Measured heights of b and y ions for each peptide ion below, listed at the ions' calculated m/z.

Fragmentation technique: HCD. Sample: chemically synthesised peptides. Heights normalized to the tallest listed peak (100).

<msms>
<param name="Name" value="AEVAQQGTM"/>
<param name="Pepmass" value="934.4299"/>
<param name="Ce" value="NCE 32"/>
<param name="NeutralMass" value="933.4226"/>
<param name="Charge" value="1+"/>
<mass>300.16 201.09 371.19 499.25 436.19 627.31 564.24 150.06</mass>
<I>100 65 51 31 26 18 10 9</I>
<ion>"b3" "b2" "b4" "b5" "y4" "b6" "y5" "y1"</ion>
</msms>

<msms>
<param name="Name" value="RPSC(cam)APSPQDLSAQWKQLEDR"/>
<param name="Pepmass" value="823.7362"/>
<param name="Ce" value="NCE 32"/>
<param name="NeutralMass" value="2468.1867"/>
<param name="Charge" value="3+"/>
<mass>756.35 1096.48 788.43 974.51 660.33 1260.63 175.12 572.26 548.75 290.15 1102.56 1173.60 532.27 981.46 630.82 687.36 1367.64 1495.70 419.19 1209.57 587.30 857.43 1488.74 487.76 605.29 648.80 1296.60 394.72 491.23 501.22 969.47 1373.72 254.16 949.47 286.63 744.88 841.39 1026.01 1090.53 427.20 669.31 1148.04 1681.78</mass>
<I>100 60 51 51 49 41 40 36 33 29 29 24 19 19 16 13 13 13 11 11 10 10 10 9 9 9 9 7 7 7 7 7 6 6 4 4 4 4 4 3 3 3 3</I>
<ion>"b7" "b10" "y6" "y7" "y5" "y10" "y1" "b5" "b10 2+" "y2" "y8" "y9" "y4" "b9" "y10 2+" "y11 2+" "b13" "b14" "y3" "b11" "y9 2+" "y14 2+" "y12" "y7 2+" "b11 2+" "b12 2+" "b12" "y6 2+" "b9 2+" "b4" "b17 2+" "y11" "b2" "y16 2+" "b5 2+" "y12 2+" "b15 2+" "b18 2+" "b19 2+" "b8 2+" "b6" "b20 2+" "b15"</ion>
</msms>

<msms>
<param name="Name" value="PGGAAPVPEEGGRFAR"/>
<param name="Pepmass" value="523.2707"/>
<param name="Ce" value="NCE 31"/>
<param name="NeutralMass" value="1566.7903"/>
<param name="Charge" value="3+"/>
<mass>607.82 735.88 707.37 643.34 509.76 283.14 354.18 212.10 155.08 678.85 396.71 1018.51 175.12 559.29 332.19 663.37 550.30 792.41 1214.63</mass>
<I>100 94 35 34 27 20 18 14 10 8 6 6 4 4 3 3 2 1 1</I>
<ion>"y11 2+" "y15 2+" "y14 2+" "y12 2+" "y9 2+" "b4" "b5" "b3" "b2" "y13 2+" "y7 2+" "y9" "y1" "y10 2+" "y6 2+" "y6" "b7" "y7" "y11"</ion>
</msms>

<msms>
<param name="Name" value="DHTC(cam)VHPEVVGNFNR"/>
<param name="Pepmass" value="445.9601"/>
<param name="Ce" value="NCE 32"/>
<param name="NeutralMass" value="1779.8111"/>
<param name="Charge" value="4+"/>
<mass>488.70 253.09 436.23 538.23 289.16 750.30 175.12 607.29 375.65 550.27 613.24</mass>
<I>100 49 46 45 43 34 30 30 25 19 12</I>
<ion>"b8 2+" "b2" "y3" "b9 2+" "y2" "b6" "y1" "y5" "b6 2+" "y4" "b5"</ion>
</msms>